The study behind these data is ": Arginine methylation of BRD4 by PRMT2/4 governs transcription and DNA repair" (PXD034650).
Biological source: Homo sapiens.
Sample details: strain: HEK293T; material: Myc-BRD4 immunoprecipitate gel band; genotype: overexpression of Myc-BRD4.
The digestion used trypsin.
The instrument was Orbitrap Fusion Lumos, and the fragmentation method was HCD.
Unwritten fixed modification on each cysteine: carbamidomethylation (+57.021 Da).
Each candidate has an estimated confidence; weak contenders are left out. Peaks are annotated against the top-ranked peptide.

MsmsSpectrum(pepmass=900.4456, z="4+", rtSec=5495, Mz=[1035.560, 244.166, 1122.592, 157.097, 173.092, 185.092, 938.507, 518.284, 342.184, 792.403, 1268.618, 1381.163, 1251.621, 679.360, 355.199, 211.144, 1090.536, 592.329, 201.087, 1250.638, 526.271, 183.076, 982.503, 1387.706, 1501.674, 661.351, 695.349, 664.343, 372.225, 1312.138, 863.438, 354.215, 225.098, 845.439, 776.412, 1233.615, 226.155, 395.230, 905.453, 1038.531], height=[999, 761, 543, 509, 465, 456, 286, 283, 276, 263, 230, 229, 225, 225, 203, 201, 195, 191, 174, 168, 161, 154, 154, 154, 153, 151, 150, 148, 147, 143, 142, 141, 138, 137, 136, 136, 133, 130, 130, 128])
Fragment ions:
244.166	y2
372.225	y3
938.507	y8
1035.560	y9
518.284	y9 2+
1122.592	y10
1387.706	y12
982.503	y17 2+
1090.536	y19 2+
1268.618	y22 2+
1312.138	y23 2+
201.087	b2
226.155	y2-H2O
354.215	y3-H2O
355.199	y3-NH3
1233.615	y11-NH3
183.076	b2-H2O
173.092	a2
157.097	int(PS-CO)
185.092	int(PS)
211.144	int(PL)
225.098	int(HS)
342.184	int(PLM)
395.230	int(PSPL)
526.271	int(PSPLM)
592.329	int(PLMIH)
664.343	int(PPQQNV)
679.360	int(PLMIHS)
695.349	int(PQQNVQ)
Match: EAPSPLMIHSPQMSQ[Deamidated]FQSLTHQSPPQQNVQPK, possible, 50%; or EAPSPLMIHSPQMSQFQSLTHQSPPQQNVQPK at M+1, unlikely, 20%; or EAPSPLMIHSPQ[Deamidated]MSQFQSLTHQSPPQQNVQPK, unlikely, 5%
Observed mass: 3597.753 Da